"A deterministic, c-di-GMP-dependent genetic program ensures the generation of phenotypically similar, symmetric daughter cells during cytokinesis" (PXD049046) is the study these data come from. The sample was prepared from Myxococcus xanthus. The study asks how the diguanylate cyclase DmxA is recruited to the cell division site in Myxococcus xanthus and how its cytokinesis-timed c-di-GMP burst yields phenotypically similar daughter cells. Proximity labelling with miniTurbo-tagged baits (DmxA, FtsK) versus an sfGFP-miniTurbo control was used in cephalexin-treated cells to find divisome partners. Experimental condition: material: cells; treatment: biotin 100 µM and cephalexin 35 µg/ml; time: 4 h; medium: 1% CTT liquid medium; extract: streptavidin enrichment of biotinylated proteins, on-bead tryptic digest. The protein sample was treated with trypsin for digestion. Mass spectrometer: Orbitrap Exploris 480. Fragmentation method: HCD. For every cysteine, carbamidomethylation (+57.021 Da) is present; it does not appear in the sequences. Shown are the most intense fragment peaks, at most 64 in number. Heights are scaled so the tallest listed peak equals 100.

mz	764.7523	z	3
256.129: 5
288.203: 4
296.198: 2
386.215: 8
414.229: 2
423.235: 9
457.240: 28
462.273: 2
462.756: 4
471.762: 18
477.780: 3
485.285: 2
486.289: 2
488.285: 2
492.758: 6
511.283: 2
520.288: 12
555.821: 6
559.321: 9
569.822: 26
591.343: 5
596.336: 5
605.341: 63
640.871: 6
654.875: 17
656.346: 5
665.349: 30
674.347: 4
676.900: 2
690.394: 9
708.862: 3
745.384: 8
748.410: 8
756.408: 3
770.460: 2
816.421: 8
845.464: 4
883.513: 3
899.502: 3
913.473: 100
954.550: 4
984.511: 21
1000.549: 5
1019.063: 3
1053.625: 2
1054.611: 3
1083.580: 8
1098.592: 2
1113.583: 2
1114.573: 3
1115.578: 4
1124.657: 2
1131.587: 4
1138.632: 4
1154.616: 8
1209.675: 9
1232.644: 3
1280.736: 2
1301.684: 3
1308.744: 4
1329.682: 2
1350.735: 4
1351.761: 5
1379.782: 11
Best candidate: PSAPARPAPPPVAVAPAADAAELR
Assignment confidence: 99%
Mods: none; Molecular formula: C102H166N30O30; Calculated mass: 2291.2386 Da; Precursor error: -1.5 ppm; Bonds covered: 15 of 23; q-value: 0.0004; From protein: Response regulator homolog (frzS, O68522); Organism: Myxococcus xanthus; Order not shown by the fragments: P1-A3, P4-A8, A21-E22, L23-R24
Ion assignments: 288.203: y(2) +LR; 488.285: y(4) +AE; 559.321: y(5) +A; 674.347: y(6) +D; 745.384: y(7) +A; 816.421: y(8) +A; 913.473: y(9) +P; 457.240: y(9)^2+; 984.511: y(10) +A; 492.758: y(10)^2+; 1083.580: y(11) +V; 1154.616: y(12) +A; 1350.735: y(14) +PV; 1019.063: y(21)^2+; 256.129: b(3) +PSA; 748.410: b(8); 845.464: b(9) +P; 423.235: b(9)^2+; 471.762: b(10)^2+ +P; 520.288: b(11)^2+ +P; 1138.632: b(12) +V; 569.822: b(12)^2+; 1209.675: b(13) +A; 605.341: b(13)^2+; 1308.744: b(14) +V; 654.875: b(14)^2+; 1379.782: b(15) +A; 690.394: b(15)^2+; 414.229: b(9)-H2O^2+; 462.756: b(10)-H2O^2+; 511.283: b(11)-H2O^2+; 596.336: b(13)-H2O^2+; 462.273: int(PPPVA)